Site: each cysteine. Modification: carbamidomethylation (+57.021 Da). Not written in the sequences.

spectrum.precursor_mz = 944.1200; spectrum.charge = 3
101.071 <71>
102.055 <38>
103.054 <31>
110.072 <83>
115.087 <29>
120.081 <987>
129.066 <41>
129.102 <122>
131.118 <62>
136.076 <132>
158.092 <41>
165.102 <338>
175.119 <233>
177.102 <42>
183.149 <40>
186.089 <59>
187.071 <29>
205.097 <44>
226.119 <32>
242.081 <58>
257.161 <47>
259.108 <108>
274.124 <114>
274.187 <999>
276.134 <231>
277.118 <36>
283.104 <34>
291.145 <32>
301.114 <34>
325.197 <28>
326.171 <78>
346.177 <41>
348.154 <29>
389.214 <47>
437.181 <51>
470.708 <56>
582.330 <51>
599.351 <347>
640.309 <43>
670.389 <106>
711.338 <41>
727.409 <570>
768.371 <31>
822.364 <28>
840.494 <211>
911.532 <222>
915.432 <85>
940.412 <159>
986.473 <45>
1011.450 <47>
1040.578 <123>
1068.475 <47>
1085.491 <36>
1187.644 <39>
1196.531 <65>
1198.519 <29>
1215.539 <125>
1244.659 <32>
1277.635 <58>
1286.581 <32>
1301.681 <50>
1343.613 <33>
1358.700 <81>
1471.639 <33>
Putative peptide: FQPAREGEAGGDAGQGGGFEALGAPLDVR isolated at M+1 (prob. 0.60); alternatively FQPAREGEAGGDAGQ[Deamidated]GGGFEALGAPLDVR (prob. 0.30)
The extra dalton could be deamidation or an isotope peak.
Explained peaks (best match): 101.07 Imm-Q, 102.06 Imm-E, 120.08 Imm-F, 129.07 internal AG, 158.09 y1-NH3, 175.12 y1, 177.10 internal GF-CO, 186.09 internal GQ, 187.07 internal EG, 205.10 internal GF, 226.12 internal QP, 257.16 y2-NH3, 259.11 b2-NH3, 274.19 y2, 276.13 b2, 277.12 internal FE, 301.11 internal AGGD, 325.20 internal PAR, 326.17 internal PLD, 348.15 internal FEA, 389.21 y3, 582.33 y5-NH3, 599.35 y5, 640.31 internal PAREGE, 670.39 y6, 727.41 y7, 840.49 y8, 911.53 y9, 915.43 b8, 986.47 b9, 1040.58 y10, 1187.64 y11, 1198.52 b12-NH3, 1215.54 b12, 1244.66 y12, 1286.58 b13, 1301.68 y13, 1358.70 y14

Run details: This one is from Homo sapiens. Sample conditions: material: peripheral blood mononuclear cells; treatment: inflammatory stimulation; extract: nuclear proteins; method: Q Exactive LC-MS/MS. Proteolysis: trypsin. The technique used to fragment the peptides was HCD.